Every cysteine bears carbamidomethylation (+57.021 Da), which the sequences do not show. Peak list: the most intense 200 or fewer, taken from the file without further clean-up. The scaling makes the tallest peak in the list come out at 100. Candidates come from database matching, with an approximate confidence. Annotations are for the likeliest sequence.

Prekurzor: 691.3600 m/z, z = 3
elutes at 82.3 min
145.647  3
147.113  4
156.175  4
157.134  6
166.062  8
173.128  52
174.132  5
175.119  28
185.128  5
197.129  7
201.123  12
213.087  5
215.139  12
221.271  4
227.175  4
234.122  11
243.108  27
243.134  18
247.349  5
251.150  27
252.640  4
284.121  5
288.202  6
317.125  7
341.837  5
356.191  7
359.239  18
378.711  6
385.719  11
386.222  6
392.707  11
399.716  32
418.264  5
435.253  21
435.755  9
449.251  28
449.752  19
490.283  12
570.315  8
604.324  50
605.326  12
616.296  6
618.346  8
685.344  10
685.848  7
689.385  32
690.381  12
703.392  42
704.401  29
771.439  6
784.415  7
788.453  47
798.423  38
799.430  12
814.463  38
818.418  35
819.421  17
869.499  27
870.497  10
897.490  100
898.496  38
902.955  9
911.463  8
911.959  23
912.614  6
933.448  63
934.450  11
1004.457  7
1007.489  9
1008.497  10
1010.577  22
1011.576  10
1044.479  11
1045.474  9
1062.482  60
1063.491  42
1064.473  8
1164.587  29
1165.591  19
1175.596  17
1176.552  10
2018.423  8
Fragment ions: 175.119 is y1 +R, 288.202 is y2 +I, 359.239 is y3 +A, 490.283 is y4 +M, 604.324 is y5 +N, 703.392 is y6 +V, 818.418 is y7 +D, 933.448 is y8 +D, 1062.482 is y9 +E, 911.463 is y15^2, 251.150 is b2 +IH, 798.423 is b6, 399.716 is b6^2, 897.490 is b7 +V, 449.251 is b7^2, 1010.577 is b8 +I, 570.315 is b9^2 +E, 685.344 is b11^2 +DD, 1044.479 is y9-H2O, 902.955 is y15-NH3^2, 869.499 is a7, 157.134 is int(AI-CO), 185.128 is int(AI), 215.139 is int(IE-CO), 243.134 is int(IE), 317.125 is int(NMA), 449.752 is b7^2+i, 605.326 is y5+i, 685.848 is b11^2+i, 704.401 is y6+i, 799.430 is b6+i, 819.421 is y7+i, 870.497 is a7+i, 898.496 is b7+i, 934.450 is y8+i, 1011.576 is b8+i, 1045.474 is y9-H2O+i, 1063.491 is y9+i
Possible peptides:
#1 IHLRDYVIEDDVNMAIR (0.99)
Mods: none
Monoisotopic mass: 2071.0521 Da
Precursor error: +2.9 ppm
Backbone bonds with an ion: 12 of 16
Precursor neutral mass: 2071.058 Da
Order not shown by the fragments: I1-H2, L3-Y6

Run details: Taxonomy: Homo sapiens. Experimental condition: material: cultured cells; fraction: HILIC fraction 12. Digestion enzyme: trypsin. Ion dissociation was performed by HCD.